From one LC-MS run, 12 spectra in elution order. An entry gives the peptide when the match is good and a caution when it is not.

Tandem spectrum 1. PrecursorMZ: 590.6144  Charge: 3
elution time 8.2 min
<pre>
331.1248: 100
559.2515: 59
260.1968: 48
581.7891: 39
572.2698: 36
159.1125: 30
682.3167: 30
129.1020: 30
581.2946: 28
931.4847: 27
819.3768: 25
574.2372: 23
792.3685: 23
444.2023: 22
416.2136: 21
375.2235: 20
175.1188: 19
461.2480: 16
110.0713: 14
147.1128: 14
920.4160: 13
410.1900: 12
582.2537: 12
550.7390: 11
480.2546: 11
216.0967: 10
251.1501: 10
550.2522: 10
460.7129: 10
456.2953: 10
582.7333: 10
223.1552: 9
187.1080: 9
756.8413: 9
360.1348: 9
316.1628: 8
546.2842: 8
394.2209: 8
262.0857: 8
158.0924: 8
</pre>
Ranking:
- SVADQQEEVKEHDQK: 0.60
- other: 0.40
Labelled peaks:
m/z 110.0713: imm. H
m/z 129.1020: y1-H2O+
m/z 147.1128: y1+
m/z 159.1125: a2+
m/z 187.1080: b2+
m/z 682.3167: b12-NH3++
m/z 756.8413: y12++
m/z 792.3685: y13++

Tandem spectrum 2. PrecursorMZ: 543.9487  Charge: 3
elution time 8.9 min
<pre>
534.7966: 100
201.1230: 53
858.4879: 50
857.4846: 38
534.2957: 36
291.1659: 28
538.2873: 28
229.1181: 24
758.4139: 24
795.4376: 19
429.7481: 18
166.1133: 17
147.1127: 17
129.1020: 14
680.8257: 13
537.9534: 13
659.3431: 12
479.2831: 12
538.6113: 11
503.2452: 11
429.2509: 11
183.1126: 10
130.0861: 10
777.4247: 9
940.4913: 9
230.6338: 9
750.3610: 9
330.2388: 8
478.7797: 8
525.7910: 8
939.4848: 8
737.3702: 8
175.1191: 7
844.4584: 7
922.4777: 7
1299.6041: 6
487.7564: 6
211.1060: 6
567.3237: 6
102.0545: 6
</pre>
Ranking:
- IREQENSALEERR: 0.90
Labelled peaks:
m/z 102.0545: imm. E
m/z 166.1133: y2++
m/z 175.1191: y1+
m/z 230.6338: y3++
m/z 487.7564: y8++
m/z 537.9534: parent-H2O+++
m/z 680.8257: y11++
m/z 750.3610: y12-NH3++
m/z 1299.6041: b11+
Apparently also in the isolation window: EVVVRPDGSK (2+), giving y1+ 147.1127, b2+ 229.1181, y3+ 291.1659, y5+ 503.2452, y6+ 659.3431, y7+ 758.4139, b7+ 795.4376, y8+ 857.4846, b9+ 939.4848

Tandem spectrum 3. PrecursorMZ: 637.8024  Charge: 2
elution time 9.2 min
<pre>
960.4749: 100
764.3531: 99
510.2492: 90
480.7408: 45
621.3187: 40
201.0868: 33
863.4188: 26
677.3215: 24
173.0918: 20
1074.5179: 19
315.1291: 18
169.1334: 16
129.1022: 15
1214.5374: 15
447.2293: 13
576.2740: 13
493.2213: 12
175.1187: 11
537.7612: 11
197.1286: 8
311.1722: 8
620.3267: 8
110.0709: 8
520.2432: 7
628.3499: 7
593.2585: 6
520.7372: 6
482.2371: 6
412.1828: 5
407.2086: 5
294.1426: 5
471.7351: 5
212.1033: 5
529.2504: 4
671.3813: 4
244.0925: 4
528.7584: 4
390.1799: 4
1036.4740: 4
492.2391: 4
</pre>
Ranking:
- AENPVSTENGTR: 0.99
Labelled peaks:
m/z 169.1334: int PV-CO
m/z 173.0918: a2+
m/z 175.1187: y1+
m/z 197.1286: int PV
m/z 201.0868: b2+
m/z 212.1033: int NP
m/z 244.0925: int EN
m/z 311.1722: int NPV
m/z 315.1291: b3+
m/z 412.1828: b4+
m/z 447.2293: y4+
m/z 471.7351: y9-H2O++
m/z 480.7408: y9++
m/z 528.7584: y10-H2O++
m/z 529.2504: y10-NH3++
m/z 537.7612: y10++
m/z 576.2740: y5+
m/z 677.3215: y6+
m/z 764.3531: y7+
m/z 863.4188: y8+
m/z 960.4749: y9+
m/z 1074.5179: y10+

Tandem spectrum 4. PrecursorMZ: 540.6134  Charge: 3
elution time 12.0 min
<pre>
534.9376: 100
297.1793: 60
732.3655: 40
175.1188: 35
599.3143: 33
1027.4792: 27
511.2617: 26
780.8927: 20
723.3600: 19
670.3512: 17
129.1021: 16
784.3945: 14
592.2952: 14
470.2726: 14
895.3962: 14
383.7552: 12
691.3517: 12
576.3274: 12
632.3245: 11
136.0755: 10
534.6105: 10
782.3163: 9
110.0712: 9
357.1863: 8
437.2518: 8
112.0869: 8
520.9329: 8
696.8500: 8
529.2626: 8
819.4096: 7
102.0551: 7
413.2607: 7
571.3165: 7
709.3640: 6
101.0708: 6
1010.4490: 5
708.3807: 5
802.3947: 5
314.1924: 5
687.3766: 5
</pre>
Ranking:
- RAELEANQDYVRR: 0.99
Labelled peaks:
m/z 101.0708: imm. Q
m/z 102.0551: imm. E
m/z 112.0869: imm. R-NH3
m/z 136.0755: imm. Y
m/z 175.1188: y1+
m/z 297.1793: y4++
m/z 314.1924: y2-NH3+
m/z 357.1863: b3+
m/z 413.2607: y3-NH3+
m/z 470.2726: b4+
m/z 511.2617: y8++
m/z 534.6105: parent-H2O+++
m/z 534.9376: parent-NH3+++
m/z 571.3165: a5+
m/z 576.3274: y4-NH3+
m/z 599.3143: b5+
m/z 632.3245: y10++
m/z 670.3512: b6+
m/z 691.3517: y5-NH3+
m/z 696.8500: y11++
m/z 708.3807: y5+
m/z 723.3600: b12++
m/z 732.3655: y12++
m/z 784.3945: b7+
m/z 819.4096: y6-NH3+
m/z 1010.4490: b9-NH3+
m/z 1027.4792: b9+

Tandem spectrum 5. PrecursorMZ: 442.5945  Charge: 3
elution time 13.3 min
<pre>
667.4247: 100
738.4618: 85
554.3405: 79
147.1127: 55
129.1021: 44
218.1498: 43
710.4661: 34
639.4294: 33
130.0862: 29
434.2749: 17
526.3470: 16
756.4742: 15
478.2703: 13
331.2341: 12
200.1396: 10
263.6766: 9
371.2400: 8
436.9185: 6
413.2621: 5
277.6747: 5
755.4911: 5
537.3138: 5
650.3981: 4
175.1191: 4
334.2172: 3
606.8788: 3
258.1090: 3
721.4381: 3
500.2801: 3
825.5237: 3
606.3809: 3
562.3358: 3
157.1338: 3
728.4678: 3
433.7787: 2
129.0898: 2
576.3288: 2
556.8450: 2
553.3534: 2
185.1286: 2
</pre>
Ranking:
- RTLEIARDPVR: 0.90
Labelled peaks:
m/z 175.1191: y1+
m/z 371.2400: b3+
m/z 436.9185: parent-NH3+++
m/z 478.2703: b8++
m/z 500.2801: b4+
m/z 576.3288: b10++
Apparently also in the isolation window: RLNGILAK (2+), giving y1+ 147.1127, y2+ 218.1498, y3+ 331.2341, b5+ 554.3405, b6+ 667.4247, y7+ 728.4678, b7+ 738.4618

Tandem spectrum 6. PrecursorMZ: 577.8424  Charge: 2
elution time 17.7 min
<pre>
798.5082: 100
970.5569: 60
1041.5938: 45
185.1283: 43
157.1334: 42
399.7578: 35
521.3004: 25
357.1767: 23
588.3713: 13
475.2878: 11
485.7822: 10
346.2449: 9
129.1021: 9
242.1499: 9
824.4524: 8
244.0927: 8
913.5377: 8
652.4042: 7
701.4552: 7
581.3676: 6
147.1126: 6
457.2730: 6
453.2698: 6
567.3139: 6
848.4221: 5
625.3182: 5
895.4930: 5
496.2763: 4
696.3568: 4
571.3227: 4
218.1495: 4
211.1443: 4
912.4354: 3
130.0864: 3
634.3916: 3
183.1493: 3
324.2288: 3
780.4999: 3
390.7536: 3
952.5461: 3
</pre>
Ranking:
- IAGDPLLEKAK: 0.99
Labelled peaks:
m/z 129.1021: y1-H2O+
m/z 130.0864: y1-NH3+
m/z 147.1126: y1+
m/z 157.1334: a2+
m/z 183.1493: int PL-CO
m/z 185.1283: b2+
m/z 211.1443: int PL
m/z 218.1495: y2+
m/z 242.1499: b3+
m/z 244.0927: int AGD
m/z 324.2288: int PLL
m/z 346.2449: y3+
m/z 357.1767: b4+
m/z 390.7536: y7-H2O++
m/z 399.7578: y7++
m/z 453.2698: int PLLE
m/z 457.2730: y8++
m/z 475.2878: y4+
m/z 485.7822: y9++
m/z 496.2763: b10-NH3++
m/z 521.3004: y10++
m/z 567.3139: b6+
m/z 581.3676: int PLLEK
m/z 588.3713: y5+
m/z 652.4042: int PLLEKA
m/z 701.4552: y6+
m/z 780.4999: y7-H2O+
m/z 798.5082: y7+
m/z 913.5377: y8+
m/z 952.5461: y9-H2O+
m/z 970.5569: y9+
m/z 1041.5938: y10+

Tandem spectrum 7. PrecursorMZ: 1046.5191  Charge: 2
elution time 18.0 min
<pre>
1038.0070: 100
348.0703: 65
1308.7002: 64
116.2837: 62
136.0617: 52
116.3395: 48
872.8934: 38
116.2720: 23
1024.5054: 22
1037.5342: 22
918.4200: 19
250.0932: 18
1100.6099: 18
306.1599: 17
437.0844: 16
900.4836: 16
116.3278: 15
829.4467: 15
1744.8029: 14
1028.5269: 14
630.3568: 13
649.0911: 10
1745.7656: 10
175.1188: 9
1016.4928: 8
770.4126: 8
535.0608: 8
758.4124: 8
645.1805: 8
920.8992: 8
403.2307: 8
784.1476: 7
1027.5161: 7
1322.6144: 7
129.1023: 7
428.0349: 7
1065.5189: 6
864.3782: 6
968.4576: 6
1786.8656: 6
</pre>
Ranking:
- RAAAVATEQEMAAKTQEMR: 0.90
Labelled peaks:
m/z 175.1188: y1+
m/z 306.1599: y2+
m/z 770.4126: b8+
m/z 968.4576: y18++
m/z 1027.5161: b10+
m/z 1038.0070: parent-NH3++
m/z 1065.5189: y9+
m/z 1322.6144: y11+
m/z 1786.8656: b17+

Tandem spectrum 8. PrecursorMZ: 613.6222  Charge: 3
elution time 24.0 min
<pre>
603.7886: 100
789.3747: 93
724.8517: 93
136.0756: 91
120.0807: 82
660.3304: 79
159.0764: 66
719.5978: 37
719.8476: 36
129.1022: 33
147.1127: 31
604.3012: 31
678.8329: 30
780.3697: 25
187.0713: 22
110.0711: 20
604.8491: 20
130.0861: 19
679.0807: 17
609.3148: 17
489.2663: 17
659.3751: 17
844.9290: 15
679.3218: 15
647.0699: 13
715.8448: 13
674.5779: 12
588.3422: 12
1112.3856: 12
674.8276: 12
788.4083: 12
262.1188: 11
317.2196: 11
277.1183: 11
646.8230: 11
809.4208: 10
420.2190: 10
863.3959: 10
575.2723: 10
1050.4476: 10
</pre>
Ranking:
- GGFEEIGSREDELTGSR: 0.90
Labelled peaks:
m/z 120.0807: imm. F
m/z 159.0764: int TG
m/z 262.1188: b3+
m/z 277.1183: int FE
m/z 420.2190: y4+
m/z 575.2723: y10++
m/z 603.7886: y11++
m/z 660.3304: y12++
m/z 715.8448: y13-H2O++
m/z 724.8517: y13++
m/z 780.3697: y14-H2O++
m/z 789.3747: y14++

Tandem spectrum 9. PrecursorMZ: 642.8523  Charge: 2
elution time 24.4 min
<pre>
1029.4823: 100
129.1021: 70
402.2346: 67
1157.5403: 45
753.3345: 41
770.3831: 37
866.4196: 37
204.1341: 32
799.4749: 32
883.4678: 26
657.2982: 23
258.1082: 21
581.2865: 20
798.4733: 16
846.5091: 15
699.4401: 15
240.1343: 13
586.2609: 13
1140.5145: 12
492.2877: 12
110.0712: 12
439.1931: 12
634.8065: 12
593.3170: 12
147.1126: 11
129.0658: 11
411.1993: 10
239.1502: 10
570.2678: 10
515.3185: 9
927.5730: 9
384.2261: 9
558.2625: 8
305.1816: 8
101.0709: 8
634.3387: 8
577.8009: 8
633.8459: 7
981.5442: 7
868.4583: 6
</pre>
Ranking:
- VSDHFAIIPTGK: 0.99
Labelled peaks:
m/z 110.0712: imm. H
m/z 129.1021: y1-H2O+
m/z 147.1126: y1+
m/z 204.1341: y2+
m/z 305.1816: y3+
m/z 384.2261: y4-H2O+
m/z 402.2346: y4+
m/z 411.1993: a4+
m/z 439.1931: b4+
m/z 492.2877: y9++
m/z 515.3185: y5+
m/z 586.2609: b5+
m/z 593.3170: y11++
m/z 633.8459: parent-H2O++
m/z 634.3387: parent-NH3++
m/z 657.2982: b6+
m/z 699.4401: y7+
m/z 770.3831: b7+
m/z 846.5091: y8+
m/z 883.4678: b8+

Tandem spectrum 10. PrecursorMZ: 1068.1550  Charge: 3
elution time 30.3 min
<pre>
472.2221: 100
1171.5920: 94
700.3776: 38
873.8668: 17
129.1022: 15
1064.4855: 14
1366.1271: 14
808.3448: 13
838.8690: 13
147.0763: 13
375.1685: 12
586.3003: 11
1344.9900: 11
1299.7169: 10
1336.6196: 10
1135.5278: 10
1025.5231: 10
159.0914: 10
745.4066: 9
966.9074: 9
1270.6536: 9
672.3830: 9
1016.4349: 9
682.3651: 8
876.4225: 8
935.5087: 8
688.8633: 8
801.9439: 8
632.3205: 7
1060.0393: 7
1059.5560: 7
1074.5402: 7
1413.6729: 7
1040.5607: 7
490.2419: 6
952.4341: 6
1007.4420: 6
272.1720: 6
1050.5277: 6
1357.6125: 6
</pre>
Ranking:
- IETPTHTGDSGSSSSGNMWVPPAHSPLPPMQ: 0.90
Labelled peaks:
m/z 147.0763: y1+
m/z 159.0914: imm. W
m/z 375.1685: y3+
m/z 472.2221: y4+
m/z 490.2419: int PPAHS
m/z 586.3003: y11++
m/z 682.3651: y6+
m/z 808.3448: b17++
m/z 873.8668: b18++
m/z 952.4341: b9+
m/z 966.9074: b19++
m/z 1007.4420: b20-H2O++
m/z 1016.4349: b20++
m/z 1074.5402: y10+
m/z 1171.5920: y11+
m/z 1270.6536: y12+
m/z 1366.1271: b27++

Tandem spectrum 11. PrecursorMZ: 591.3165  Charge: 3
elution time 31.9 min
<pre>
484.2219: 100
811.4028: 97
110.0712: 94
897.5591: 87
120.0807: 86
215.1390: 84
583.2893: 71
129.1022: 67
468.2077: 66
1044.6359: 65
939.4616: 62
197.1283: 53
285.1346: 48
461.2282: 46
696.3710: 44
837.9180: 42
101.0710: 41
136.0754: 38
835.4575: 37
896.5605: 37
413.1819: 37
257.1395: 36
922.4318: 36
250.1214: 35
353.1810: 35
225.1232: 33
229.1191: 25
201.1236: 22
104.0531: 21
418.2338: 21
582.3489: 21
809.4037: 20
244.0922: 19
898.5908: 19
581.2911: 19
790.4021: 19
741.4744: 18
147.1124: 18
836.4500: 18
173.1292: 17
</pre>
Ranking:
- VKEGQTFFPLSVEYK: 0.60
- other: 0.40
Labelled peaks:
m/z 101.0710: imm. Q
m/z 120.0807: imm. F
m/z 129.1022: y1-H2O+
m/z 136.0754: imm. Y
m/z 147.1124: y1+
m/z 418.2338: y7++
m/z 790.4021: b7+
m/z 835.4575: y7+
Apparently also in the isolation window: ELQDLVAYCK (2+), giving y2+ 250.1214, y3+ 413.1819, y4+ 484.2219, y5+ 583.2893, y6+ 696.3710, y7+ 811.4028, y8+ 939.4616

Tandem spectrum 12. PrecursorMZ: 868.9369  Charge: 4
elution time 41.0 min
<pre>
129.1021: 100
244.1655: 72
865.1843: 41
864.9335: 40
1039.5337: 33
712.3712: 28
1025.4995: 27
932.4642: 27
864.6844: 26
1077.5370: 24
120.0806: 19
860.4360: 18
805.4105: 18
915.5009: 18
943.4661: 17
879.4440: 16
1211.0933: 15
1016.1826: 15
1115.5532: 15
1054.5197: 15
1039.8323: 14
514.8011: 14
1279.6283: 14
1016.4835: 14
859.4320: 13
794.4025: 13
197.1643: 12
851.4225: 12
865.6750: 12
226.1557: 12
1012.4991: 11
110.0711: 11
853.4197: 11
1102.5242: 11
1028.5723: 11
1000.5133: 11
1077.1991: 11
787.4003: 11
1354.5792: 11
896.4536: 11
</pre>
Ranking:
- KIADMVEKHGSNIWFELSDEDLCERLGLPK: 0.90
Labelled peaks:
m/z 110.0711: imm. H
m/z 120.0806: imm. F
m/z 129.1021: y1-H2O+
m/z 226.1557: y2-H2O+
m/z 244.1655: y2+
m/z 514.8011: y9++
m/z 712.3712: b13++
m/z 787.4003: b7+
m/z 794.4025: y14++
m/z 805.4105: b14++
m/z 853.4197: b22+++
m/z 864.6844: parent-NH3++++
m/z 864.9335: parent-NH3++++ isotope
m/z 865.1843: parent-NH3++++ 2nd isotope
m/z 915.5009: b8+
m/z 932.4642: y16++
m/z 943.4661: b16++
m/z 1016.4835: y17-H2O++
m/z 1025.4995: y17++
m/z 1077.1991: b28+++
m/z 1077.5370: b28+++ isotope
m/z 1115.5532: y29+++
m/z 1211.0933: y21++
m/z 1279.6283: b22++

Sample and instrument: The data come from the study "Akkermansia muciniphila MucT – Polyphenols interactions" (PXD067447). Sample organism: Akkermansia muciniphila ATCC BAA-835. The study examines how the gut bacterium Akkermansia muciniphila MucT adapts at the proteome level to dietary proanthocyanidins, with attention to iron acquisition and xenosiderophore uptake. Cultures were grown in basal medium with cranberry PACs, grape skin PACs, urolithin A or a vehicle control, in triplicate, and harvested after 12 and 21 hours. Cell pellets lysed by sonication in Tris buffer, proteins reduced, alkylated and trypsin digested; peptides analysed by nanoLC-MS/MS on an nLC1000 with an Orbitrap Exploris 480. Recorded for this sample: strain: MucT (ATCC BAA-835); material: cells; medium: basal medium; treatment: vehicle control; time: 12 h. The protease used was trypsin. Instrument = Orbitrap Exploris 480; fragmentation = HCD.